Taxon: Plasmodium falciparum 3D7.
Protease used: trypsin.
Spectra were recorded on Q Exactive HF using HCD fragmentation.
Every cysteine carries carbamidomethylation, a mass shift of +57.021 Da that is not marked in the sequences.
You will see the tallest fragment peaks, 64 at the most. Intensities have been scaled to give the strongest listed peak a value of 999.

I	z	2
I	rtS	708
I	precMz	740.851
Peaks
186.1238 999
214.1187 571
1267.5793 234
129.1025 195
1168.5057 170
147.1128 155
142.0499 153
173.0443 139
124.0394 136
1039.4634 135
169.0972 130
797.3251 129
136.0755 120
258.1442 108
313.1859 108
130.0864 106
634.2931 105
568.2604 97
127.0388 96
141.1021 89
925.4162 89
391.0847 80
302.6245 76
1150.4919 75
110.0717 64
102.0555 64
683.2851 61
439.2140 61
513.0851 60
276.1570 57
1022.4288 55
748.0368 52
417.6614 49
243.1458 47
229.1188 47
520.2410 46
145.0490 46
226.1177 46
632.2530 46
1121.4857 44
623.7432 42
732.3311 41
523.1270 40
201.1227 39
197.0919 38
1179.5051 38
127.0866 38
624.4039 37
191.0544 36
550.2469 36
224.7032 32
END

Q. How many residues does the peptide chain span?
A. Length: 12 residues.

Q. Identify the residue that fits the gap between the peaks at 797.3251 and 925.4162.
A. The match is lysine (K): gap 128.0911, residue mass 128.0950.

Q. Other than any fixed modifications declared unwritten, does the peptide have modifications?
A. No, none to report.

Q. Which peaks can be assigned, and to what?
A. 147.11 = y1, 276.16 = y2, 439.21 = y3, 568.26 = y4, 683.29 = y5, 797.33 = y6, 925.42 = y7, 1039.46 = y8, 520.24 = y8(2+), 1168.51 = y9, 1267.58 = y10, 634.29 = y10(2+), 214.12 = b2, 313.19 = b3, 129.10 = y1-H2O, 130.09 = y1-NH3, 258.14 = y2-H2O, 550.25 = y4-H2O, 1022.43 = y8-NH3, 1150.49 = y9-H2O, 197.09 = b2-NH3, 186.12 = a2, 732.33 = precursor-NH3(2+), 201.12 = int(VE-CO), 229.12 = int(VE), 243.15 = int(NK), 102.06 = imm E, 136.08 = imm Y

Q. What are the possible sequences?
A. NVVENKNDEYEK
How sure: confident, 99%